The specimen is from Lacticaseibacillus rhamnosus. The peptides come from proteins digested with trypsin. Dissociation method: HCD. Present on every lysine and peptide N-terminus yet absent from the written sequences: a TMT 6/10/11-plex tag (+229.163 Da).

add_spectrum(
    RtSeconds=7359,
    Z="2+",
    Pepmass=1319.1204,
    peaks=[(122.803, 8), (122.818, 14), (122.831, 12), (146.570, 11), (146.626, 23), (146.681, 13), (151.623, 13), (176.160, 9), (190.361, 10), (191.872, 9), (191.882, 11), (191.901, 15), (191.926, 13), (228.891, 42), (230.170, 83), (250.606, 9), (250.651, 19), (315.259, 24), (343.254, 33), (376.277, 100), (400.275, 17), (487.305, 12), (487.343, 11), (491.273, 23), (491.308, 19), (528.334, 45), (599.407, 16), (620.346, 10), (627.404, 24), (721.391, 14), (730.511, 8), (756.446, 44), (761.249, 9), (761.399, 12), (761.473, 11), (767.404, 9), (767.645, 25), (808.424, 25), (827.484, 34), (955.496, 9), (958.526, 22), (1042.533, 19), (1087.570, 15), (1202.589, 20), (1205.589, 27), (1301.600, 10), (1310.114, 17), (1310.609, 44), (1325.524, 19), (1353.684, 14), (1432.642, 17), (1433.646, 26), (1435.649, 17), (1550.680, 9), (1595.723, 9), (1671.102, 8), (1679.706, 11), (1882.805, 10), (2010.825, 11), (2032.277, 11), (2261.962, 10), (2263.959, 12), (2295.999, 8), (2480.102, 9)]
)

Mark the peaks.
376.277 = y1 +K, 491.308 = y2 +D, 620.346 = y3 +E, 721.391 = y4 +T, 808.424 = y5 +S, 955.496 = y6 +F, 1042.533 = y7 +S, 1205.589 = y8 +Y, 1435.649 = y10 +DD, 1550.680 = y11 +D, 1679.706 = y12 +E, 2010.825 = y15 +EAM, 343.254 = b1 +L, 400.275 = b2 +G, 528.334 = b3 +Q, 627.404 = b4 +V, 756.446 = b5 +E, 827.484 = b6 +A, 958.526 = b7 +M, 1087.570 = b8 +E, 1202.589 = b9 +D, 1432.642 = b11 +DD, 1595.723 = b12 +Y, 2261.962 = b18, 315.259 = a1, 599.407 = a4, 1310.114 = precursor-18^2, 1310.609 = precursor-17^2, 230.170 = whole tag, 1433.646 = b11 13C

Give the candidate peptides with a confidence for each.
LGQVEAMEDDDYSFSTEDK, 0.99

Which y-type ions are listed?
y1, y2, y3, y4, y5, y6, y7, y8, y10, y11, y12 and y15.